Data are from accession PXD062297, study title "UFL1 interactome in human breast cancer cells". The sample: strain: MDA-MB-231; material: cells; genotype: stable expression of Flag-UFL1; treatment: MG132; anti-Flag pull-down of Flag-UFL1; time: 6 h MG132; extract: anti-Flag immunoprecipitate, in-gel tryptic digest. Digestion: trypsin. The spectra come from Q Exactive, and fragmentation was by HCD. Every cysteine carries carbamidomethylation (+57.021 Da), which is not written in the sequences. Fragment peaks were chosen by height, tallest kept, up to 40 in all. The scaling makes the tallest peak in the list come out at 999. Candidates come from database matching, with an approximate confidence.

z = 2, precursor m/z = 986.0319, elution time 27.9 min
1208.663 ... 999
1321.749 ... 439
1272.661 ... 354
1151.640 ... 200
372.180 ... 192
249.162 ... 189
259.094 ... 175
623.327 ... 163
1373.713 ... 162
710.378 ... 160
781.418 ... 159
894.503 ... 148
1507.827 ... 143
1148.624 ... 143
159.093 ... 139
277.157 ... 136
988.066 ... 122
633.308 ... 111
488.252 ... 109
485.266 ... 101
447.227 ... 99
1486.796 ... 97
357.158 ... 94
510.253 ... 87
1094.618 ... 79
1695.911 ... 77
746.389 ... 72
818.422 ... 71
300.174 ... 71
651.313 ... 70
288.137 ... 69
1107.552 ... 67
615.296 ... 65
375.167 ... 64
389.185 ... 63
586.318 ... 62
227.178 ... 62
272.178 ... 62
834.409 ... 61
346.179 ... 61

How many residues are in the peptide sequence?
17 amino acid residues.

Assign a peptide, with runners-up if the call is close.
EEIILTPIEVAIEDMQK
P(correct): 99%
Other contenders: none found

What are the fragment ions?
227.178 int II, 259.094 b2, 372.180 b3, 389.185 y3-NH3, 485.266 b4, 834.409 y7, 1272.661 y11, 1373.713 y12, 1486.796 y13

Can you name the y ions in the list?
y7, y11, y12 and y13.

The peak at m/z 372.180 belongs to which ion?
m/z 372.180 represents b3, namely the first 3 residues (EEI), charge 1+.

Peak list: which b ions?
b2, b3 and b4.

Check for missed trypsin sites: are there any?
No missed sites.